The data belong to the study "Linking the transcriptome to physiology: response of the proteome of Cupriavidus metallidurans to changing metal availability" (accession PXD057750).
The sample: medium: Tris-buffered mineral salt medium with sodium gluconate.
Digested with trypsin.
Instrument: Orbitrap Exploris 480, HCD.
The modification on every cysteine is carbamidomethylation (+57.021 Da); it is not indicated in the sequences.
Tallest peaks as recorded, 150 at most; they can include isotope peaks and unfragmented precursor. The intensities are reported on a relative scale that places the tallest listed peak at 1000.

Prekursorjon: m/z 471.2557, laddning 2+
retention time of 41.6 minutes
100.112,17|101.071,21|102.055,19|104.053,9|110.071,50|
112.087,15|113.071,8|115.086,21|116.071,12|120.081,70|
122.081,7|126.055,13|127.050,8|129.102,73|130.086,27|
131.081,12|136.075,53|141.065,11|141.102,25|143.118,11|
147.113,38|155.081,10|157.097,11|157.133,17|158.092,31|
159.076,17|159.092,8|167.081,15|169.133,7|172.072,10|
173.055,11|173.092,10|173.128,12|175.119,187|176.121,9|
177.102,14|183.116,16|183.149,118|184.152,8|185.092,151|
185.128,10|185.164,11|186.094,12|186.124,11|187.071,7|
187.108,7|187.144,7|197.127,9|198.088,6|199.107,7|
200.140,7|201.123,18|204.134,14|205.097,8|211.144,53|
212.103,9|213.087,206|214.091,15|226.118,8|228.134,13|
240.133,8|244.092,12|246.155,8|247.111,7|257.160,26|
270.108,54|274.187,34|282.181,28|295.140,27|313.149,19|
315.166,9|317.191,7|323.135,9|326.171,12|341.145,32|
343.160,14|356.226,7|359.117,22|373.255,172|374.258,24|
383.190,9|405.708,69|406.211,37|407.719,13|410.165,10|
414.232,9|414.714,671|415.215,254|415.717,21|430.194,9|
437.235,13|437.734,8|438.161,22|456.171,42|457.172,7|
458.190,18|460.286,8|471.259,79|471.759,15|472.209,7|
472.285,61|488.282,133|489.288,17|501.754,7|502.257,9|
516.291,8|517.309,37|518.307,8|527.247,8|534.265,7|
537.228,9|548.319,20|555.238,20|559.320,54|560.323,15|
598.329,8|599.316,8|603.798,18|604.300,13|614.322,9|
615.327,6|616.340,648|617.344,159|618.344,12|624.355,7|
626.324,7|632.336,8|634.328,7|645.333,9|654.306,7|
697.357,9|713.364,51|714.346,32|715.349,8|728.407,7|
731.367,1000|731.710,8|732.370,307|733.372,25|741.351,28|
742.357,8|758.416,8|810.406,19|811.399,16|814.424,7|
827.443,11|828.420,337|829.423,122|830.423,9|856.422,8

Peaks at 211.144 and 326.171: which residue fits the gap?
The two peaks differ by 115.027; this matches aspartate (D), residue mass 115.027.

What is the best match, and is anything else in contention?
LPDGADVVR 99%

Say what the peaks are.
175.119 → y1
274.187 → y2
373.255 → y3
488.282 → y4
559.320 → y5
616.340 → y6
731.367 → y7
828.420 → y8
414.714 → y8^2
211.144 → b2
326.171 → b3
383.190 → b4
158.092 → y1-NH3
257.160 → y2-NH3
356.226 → y3-NH3
598.329 → y6-H2O
599.316 → y6-NH3
713.364 → y7-H2O
714.346 → y7-NH3
810.406 → y8-H2O
811.399 → y8-NH3
405.708 → y8-H2O^2
183.149 → a2
159.076 → internal AD-CO
173.055 → internal DG
185.092 → internal PD-CO
187.071 → internal AD
213.087 → internal PD
244.092 → internal DGA
270.108 → internal PDG
341.145 → internal PDGA
343.160 → internal GADV
359.117 → internal DGAD
456.171 → internal PDGAD
555.238 → internal PDGADV
112.087 → immonium R-NH3
176.121 → y1 M+1
184.152 → a2 M+1
186.094 → internal PD-CO M+1
214.091 → internal PD M+1
374.258 → y3 M+1
406.211 → y8-H2O^2 M+1
415.215 → y8^2 M+1
415.717 → y8^2 M+2
457.172 → internal PDGAD M+1
489.288 → y4 M+1
560.323 → y5 M+1
617.344 → y6 M+1
618.344 → y6 M+2
715.349 → y7-NH3 M+1
732.370 → y7 M+1
733.372 → y7 M+2
829.423 → y8 M+1
830.423 → y8 M+2

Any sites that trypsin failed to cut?
Zero.

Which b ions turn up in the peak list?
b2, b3 and b4.

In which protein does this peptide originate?
DUF1853 family protein (Rmet_1398, Q1LNJ5), residues 53 to 61.

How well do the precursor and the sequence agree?
Theoretical m/z = 471.2562, thus error = -1.0 ppm.